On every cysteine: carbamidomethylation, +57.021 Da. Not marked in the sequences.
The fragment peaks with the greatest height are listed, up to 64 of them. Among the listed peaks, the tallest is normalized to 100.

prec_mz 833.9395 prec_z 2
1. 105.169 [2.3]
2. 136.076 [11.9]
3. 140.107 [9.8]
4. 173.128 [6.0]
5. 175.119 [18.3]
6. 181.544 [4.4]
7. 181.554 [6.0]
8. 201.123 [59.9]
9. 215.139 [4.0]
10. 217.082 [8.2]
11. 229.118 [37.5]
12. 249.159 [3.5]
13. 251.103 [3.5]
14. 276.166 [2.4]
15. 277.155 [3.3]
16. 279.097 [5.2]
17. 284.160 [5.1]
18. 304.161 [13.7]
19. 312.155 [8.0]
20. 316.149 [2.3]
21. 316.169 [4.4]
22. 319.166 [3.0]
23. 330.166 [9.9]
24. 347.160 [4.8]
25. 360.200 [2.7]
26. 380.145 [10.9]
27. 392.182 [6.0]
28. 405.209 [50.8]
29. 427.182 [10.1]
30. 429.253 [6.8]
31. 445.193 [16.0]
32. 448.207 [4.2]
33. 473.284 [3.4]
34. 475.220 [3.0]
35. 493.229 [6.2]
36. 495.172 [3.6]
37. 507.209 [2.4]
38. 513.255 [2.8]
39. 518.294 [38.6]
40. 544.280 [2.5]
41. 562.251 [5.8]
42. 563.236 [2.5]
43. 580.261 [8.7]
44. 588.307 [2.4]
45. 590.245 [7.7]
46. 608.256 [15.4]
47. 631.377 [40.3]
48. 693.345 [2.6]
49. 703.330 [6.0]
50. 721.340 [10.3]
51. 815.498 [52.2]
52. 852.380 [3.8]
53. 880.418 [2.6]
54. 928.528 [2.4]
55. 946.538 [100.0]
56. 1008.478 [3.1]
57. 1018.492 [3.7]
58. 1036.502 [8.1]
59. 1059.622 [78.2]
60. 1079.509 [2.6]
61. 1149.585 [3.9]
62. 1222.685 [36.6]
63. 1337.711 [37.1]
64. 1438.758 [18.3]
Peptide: DLTDYLMK(+56.03)ILTER
Posterior probability: 0.90
Mods: propionylation on K8
Chemical formula: C74H123N17O24S
Monoisotopic mass: 1665.8648 Da
Cleavages seen: 11 of 12
Order not shown by the fragments: D1-L2
Annotation: 136.076 = Y immonium | 175.119 = y1 | 201.123 = a2 | 215.139 = int. LT | 217.082 = int. TD | 229.118 = b2 | 249.159 = int. YL-CO | 251.103 = int. DY-CO | 277.155 = int. YL | 279.097 = int. DY | 304.161 = y2 | 312.155 = b3-H2O | 316.169 = int. MK(+56.03) | 330.166 = b3 | 380.145 = int. TDY | 392.182 = int. DYL | 405.209 = y3 | 427.182 = b4-H2O | 429.253 = int. LMK(+56.03) | 445.193 = b4 | 493.229 = int. LTDY | 518.294 = y4 | 580.261 = a5 | 590.245 = b5-H2O | 608.256 = b5 | 631.377 = y5 | 693.345 = a6 | 703.330 = b6-H2O | 721.340 = b6 | 815.498 = y6 | 852.380 = b7 | 928.528 = y7-H2O | 946.538 = y7 | 1018.492 = b8-H2O | 1036.502 = b8 | 1059.622 = y8 | 1149.585 = b9 | 1222.685 = y9 | 1337.711 = y10 | 1438.758 = y11

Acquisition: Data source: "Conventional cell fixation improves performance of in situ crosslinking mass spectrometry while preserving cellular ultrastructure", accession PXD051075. Species in the dataset: Escherichia coli and Homo sapiens. Sample details: strain: A549; material: cells; treatment: 4% formaldehyde fixation; dose: 1 mM labeling reagent; time: 30 min labeling; medium: Ham's F-12K with 10% FBS. Proteins were subjected to digestion with trypsin. MS instrument: Orbitrap Eclipse | fragmentation: HCD.